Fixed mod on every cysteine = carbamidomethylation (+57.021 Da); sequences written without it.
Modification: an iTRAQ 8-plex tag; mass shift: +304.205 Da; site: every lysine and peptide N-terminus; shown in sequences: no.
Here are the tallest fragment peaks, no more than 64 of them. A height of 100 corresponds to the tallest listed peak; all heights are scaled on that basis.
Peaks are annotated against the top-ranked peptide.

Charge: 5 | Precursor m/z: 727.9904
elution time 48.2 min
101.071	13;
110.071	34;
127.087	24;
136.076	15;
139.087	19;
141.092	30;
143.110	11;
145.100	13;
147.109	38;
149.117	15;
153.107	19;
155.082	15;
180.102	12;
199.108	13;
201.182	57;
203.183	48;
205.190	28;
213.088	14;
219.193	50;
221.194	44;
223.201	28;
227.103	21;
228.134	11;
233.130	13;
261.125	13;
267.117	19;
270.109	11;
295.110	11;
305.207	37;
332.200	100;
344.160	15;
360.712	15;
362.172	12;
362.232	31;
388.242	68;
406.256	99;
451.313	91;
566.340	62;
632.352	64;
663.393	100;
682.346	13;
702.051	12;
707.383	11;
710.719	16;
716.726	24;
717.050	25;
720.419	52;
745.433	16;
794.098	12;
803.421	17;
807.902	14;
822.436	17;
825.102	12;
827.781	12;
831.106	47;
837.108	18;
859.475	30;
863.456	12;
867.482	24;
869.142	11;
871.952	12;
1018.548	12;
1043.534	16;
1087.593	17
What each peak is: 451.31 y1 +K | 566.34 y2 +D | 663.39 y3 +P | 332.20 y3(2+) | 720.42 y4 +G | 360.71 y4(2+) | 867.48 y5 +F | 406.26 b1 +T | 632.35 b3 +PE | 745.43 b4 +L | 859.48 b5 +N | 1087.59 b7 +LD | 807.90 b11(2+) | 716.73 b13(3+) +KT | 803.42 b15(3+) +PY | 837.11 b16(3+) +T | 127.09 GP-CO internal | 155.08 GP internal | 199.11 TP internal | 213.09 PD internal | 228.13 LN internal | 233.13 IM[Oxidation]-CO internal | 261.13 IM[Oxidation] internal | 267.12 M[Oxidation]F-CO internal | 295.11 M[Oxidation]F internal | 344.16 TIM[Oxidation]-H2O internal | 362.17 TIM[Oxidation] internal | 101.07 imm Q | 110.07 imm H | 136.08 imm Y
What it could be: {"TPELNLDQFHDKTPYTIM[Oxidation]FGPDK": "confident"}
PTMs: oxidation on M18 | Elemental formula: C144[13C]21H255N38[15N]3O48S | Monoisotopic mass: 3634.9109 Da | Precursor neutral mass: 3634.916 Da | Residues whose order the peaks leave open: P2-E3, L6-D7, Q8-D11, K12-T13, P14-Y15, I17-M18

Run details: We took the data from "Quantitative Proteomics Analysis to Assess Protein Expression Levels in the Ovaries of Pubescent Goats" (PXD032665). Sample from Capra hircus. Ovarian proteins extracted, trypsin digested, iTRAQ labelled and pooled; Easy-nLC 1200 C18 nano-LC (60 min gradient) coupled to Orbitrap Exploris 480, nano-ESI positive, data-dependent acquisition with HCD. The sample: strain: Anhui white goat; material: ovary; itraq mix: prepubertal and pubertal ovaries. Cleaved with trypsin.